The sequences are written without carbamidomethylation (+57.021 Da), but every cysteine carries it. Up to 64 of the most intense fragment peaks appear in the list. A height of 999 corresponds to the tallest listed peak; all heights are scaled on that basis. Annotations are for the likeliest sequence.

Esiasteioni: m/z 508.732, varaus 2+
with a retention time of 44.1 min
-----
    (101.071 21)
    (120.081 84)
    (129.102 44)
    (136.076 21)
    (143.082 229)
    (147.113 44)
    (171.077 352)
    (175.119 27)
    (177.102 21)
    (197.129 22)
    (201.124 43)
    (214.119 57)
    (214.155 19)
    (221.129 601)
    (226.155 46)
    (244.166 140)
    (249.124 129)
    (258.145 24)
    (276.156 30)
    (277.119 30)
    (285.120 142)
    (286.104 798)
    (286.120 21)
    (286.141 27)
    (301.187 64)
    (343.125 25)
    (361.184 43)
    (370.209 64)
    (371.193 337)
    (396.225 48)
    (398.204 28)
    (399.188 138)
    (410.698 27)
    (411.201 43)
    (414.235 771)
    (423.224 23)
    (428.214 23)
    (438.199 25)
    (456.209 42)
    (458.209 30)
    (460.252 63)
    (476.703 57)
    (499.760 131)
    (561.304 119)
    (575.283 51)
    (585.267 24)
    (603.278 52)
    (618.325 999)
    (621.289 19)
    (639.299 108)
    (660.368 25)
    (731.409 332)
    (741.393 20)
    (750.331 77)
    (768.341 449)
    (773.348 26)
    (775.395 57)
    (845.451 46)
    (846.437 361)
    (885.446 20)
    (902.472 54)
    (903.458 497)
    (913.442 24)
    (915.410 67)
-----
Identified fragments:
147.113 y1 +K
276.156 y2 +Q(deam)
423.224 y3 +F
639.299 y5 +ES
768.341 y6 +E
915.410 y7 +F
458.209 y7++
249.124 b2 +TF
129.102 y1-H2O
258.145 y2-H2O
621.289 y5-H2O
750.331 y6-H2O
221.129 a2
120.081 immonium F
Best candidate: TFEESFQ(deam)K, high, 90%
Calculated monoisotopic mass: 1015.4498 Da; Intensity explained: 21%; Backbone bonds with an ion: 6 of 7; From protein: Carbamoyl-phosphate synthase [ammonia], mitochondrial (CPS1, P31327); Residues: 804-811

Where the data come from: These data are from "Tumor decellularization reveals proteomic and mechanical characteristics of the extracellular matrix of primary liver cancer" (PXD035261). Species of origin: Homo sapiens. enzyme=trypsin. MS/MS on Orbitrap Fusion Lumos, fragmentation by HCD.